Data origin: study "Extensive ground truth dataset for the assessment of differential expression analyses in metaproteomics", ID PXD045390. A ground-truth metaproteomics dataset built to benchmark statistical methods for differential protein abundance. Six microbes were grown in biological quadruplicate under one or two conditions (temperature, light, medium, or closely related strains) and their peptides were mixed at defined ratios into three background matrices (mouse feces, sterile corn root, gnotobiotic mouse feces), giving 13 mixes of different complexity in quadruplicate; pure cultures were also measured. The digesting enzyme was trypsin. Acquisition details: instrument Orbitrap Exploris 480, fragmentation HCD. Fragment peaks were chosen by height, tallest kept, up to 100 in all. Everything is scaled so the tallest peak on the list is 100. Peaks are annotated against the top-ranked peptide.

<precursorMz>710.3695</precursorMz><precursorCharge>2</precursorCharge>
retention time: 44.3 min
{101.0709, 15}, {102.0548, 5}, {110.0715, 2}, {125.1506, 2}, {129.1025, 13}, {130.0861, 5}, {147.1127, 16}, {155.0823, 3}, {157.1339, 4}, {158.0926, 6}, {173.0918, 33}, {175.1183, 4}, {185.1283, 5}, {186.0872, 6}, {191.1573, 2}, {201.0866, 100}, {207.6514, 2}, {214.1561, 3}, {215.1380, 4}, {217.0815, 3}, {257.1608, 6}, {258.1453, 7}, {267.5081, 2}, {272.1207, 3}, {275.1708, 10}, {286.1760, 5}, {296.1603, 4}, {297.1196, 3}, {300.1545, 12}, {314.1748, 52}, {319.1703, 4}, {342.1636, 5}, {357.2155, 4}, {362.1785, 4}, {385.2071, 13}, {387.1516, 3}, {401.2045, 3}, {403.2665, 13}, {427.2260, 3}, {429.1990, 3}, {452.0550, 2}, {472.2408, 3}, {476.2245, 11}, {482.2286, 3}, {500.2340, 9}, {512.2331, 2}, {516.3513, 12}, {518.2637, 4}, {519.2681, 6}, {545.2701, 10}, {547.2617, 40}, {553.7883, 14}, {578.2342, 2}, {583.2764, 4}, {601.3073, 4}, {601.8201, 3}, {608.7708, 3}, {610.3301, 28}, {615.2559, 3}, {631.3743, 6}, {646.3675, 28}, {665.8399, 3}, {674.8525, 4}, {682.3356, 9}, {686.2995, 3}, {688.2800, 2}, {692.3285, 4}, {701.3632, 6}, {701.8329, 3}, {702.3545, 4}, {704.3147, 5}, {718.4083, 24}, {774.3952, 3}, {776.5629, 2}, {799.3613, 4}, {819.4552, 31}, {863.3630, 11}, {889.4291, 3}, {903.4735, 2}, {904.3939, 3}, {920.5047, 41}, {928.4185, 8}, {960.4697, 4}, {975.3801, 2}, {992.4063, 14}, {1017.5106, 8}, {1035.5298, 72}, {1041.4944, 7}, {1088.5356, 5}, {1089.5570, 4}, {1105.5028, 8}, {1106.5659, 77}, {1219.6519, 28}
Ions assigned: 147.1127 y1 +K | 275.1708 y2 +Q | 403.2665 y3 +K | 516.3513 y4 +L | 631.3743 y5 +D | 718.4083 y6 +S | 819.4552 y7 +T | 920.5047 y8 +T | 1035.5298 y9 +D | 518.2637 y9²⁺ | 1106.5659 y10 +A | 553.7883 y10²⁺ | 1219.6519 y11 +L | 610.3301 y11²⁺ | 674.8525 y12²⁺ +E | 201.0866 b2 +AE | 385.2071 b4 +LA | 500.2340 b5 +D | 904.3939 b9 | 129.1025 y1-H2O | 130.0861 y1-NH3 | 257.1608 y2-H2O | 258.1453 y2-NH3 | 903.4735 y8-NH3 | 1017.5106 y9-H2O | 545.2701 y10-NH3²⁺ | 601.8201 y11-NH3²⁺ | 665.8399 y12-H2O²⁺ | 296.1603 b3-H2O | 482.2286 b5-H2O | 583.2764 b6-H2O | 173.0918 a2 | 286.1760 a3 | 357.2155 a4 | 472.2408 a5 | 701.3632 p-H2O²⁺ | 157.1339 int. LA-CO | 185.1283 int. LA | 217.0815 int. DT | 300.1545 int. LAD | 401.2045 int. LADT | 429.1990 int. ELAD | 101.0709 Q immonium | 102.0548 E immonium
First choice: AELADTTSDLKQK
Match confidence: high, 99%
Molecular formula: C59H102N16O24; Theoretical neutral mass: 1418.7253 Da; Precursor error: -0.6 ppm; Matched intensity: 68%; Bond coverage: 12 of 12; Stretches of unproven order: none
Looks chimeric with: NAQIEGNM(ox)PEGSR (2+), giving 175.1183 y1 | 186.0872 b2 | 319.1703 y3 | 427.2260 b4 | 863.3630 y8 | 992.4063 y9